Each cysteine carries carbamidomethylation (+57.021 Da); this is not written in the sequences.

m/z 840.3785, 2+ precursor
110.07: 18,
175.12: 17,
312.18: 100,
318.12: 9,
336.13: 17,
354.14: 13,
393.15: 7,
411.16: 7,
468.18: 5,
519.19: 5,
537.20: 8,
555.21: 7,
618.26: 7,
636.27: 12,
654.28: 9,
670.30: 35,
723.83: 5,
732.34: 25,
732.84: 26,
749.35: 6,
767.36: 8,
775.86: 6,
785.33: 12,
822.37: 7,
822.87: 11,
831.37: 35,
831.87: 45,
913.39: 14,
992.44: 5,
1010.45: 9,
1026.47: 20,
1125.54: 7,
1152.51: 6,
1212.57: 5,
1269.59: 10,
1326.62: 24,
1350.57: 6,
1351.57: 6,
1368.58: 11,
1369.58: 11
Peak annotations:
110.07  H immonium
175.12  y1
312.18  y2
336.13  b3-H2O
354.14  b3
393.15  b4-H2O
411.16  b4
468.18  b5
537.20  b6-H2O
555.21  b6
636.27  b7-H2O
654.28  b7
670.30  y5
732.34  y13++
732.84  y13++ iso1
749.35  b8-H2O
767.36  b8
775.86  y14++
785.33  y6
831.37  prec-H2O++
831.87  prec-H2O++ iso1
913.39  y7
992.44  b10-H2O
1010.45  b10
1026.47  y8
1125.54  y9
1212.57  y10
1269.59  y11
1326.62  y12
1350.57  b13-H2O
1351.57  b13-H2O iso1
1368.58  b13
1369.58  b13 iso1
Best hit: ESHGGSVLQDGWDHR (99%)
Molecular formula: C70H102N24O25 | Theoretical neutral mass: 1678.7448 Da | Error: -1.4 ppm | Explained intensity: 92% | Bond coverage: 12 of 14 | From protein: Lysozyme g-like protein 2 (LYG2, Q86SG7) | Position in protein: 105-119 | Protein's organism: Homo sapiens | Precursor neutral mass: 1678.742 Da

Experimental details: The origin of the sample is Homo sapiens. The protein sample was treated with trypsin for digestion. The technique used to fragment the peptides was HCD.